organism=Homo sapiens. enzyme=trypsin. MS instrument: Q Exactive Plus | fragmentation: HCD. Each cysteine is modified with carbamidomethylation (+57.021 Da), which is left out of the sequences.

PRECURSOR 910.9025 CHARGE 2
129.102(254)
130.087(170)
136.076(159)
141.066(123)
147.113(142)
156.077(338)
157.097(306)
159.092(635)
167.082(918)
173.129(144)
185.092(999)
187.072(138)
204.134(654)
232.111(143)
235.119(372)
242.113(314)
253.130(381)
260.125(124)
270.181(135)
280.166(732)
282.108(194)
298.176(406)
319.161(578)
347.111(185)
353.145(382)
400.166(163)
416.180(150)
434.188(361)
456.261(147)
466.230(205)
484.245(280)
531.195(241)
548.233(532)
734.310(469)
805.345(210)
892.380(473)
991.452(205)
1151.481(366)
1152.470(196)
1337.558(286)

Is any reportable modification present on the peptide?
Yep: deamidation on N14.

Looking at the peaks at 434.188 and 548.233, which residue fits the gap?
A gap of 114.045 fits asparagine (N), residue mass 114.043.

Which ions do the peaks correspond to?
129.102 y1-H2O, 130.087 y1-NH3, 147.113 y1, 157.097 internal-PS-CO, 159.092 imm W, 167.082 internal-PS-H2O, 185.092 internal-PS, 187.072 b2, 204.134 y2, 280.166 internal-PSL-H2O, 298.176 internal-PSL, 319.161 y3, 353.145 b4-H2O, 416.180 y4-H2O, 434.188 y4, 466.230 b5-H2O, 484.245 b5, 548.233 y5, 734.310 y6, 805.345 y7, 892.380 y8, 991.452 y9, 1151.481 y10, 1337.558 y11

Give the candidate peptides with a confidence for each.
ADPSLWCVSAWNDN[Deamidated]GK, 99%

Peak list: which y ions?
y1, y2, y3, y4, y5, y6, y7, y8, y9, y10 and y11.

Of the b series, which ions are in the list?
b2 and b5.

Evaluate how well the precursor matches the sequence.
Expected m/z 910.8991; deviation +3.8 ppm.

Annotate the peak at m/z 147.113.
It is y1 at m/z 147.113: the last residue (K), charge 1+.